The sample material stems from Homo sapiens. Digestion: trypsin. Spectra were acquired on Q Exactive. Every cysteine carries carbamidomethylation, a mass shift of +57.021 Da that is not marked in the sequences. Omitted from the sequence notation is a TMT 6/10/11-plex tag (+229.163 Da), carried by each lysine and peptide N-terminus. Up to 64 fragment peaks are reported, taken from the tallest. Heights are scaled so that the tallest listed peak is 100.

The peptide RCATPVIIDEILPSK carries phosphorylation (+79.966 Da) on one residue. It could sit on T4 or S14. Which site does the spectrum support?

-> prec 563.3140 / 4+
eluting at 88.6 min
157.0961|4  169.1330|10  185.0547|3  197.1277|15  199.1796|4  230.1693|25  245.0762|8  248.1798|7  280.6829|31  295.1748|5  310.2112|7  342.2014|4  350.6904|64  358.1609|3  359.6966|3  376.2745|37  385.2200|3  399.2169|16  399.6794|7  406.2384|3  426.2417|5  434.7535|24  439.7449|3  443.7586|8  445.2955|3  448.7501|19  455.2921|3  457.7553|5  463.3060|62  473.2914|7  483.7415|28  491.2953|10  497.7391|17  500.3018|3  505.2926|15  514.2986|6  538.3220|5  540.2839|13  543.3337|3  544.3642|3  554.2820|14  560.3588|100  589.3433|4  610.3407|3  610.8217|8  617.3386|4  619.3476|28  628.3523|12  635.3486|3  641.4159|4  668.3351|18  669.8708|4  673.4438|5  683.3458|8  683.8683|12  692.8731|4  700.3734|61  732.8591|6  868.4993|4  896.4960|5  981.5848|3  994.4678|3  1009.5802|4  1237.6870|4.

The assignment to T4 agrees with y3(2+) at 280.6829, y2 at 463.3060 and y3 at 560.3588, while the assignment to S14 does not. The modified site is T4, giving RCAT(+79.97)PVIIDEILPSK.

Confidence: high, 99%
Matched peaks: 169.1330 (internal PV-CO), 197.1277 (internal PV), 230.1693 (intact tag), 245.0762 (internal DE), 280.6829 (y3(2+)), 310.2112 (internal PVI), 342.2014 (internal IID), 350.6904 (b4-H3PO4(2+)), 358.1609 (internal IDE), 376.2745 (y1), 399.2169 (b5-H3PO4(2+)), 399.6794 (b4(2+)), 445.2955 (y2-H2O), 448.7501 (b6-H3PO4(2+)), 463.3060 (y2), 497.7391 (b6(2+)), 505.2926 (b7-H3PO4(2+)), 538.3220 (internal PVIID), 543.3337 (y3-NH3), 554.2820 (b7(2+)), 560.3588 (y3), 589.3433 (a3), 610.8217 (b8(2+)), 617.3386 (b3), 619.3476 (b9-H3PO4(2+)), 668.3351 (b9(2+)), 673.4438 (y4), 683.8683 (b10-H3PO4(2+)), 700.3734 (b4-H3PO4), 732.8591 (b10(2+)), 896.4960 (b6-H3PO4), 994.4678 (b6), 1009.5802 (b7-H3PO4), 1237.6870 (b9-H3PO4)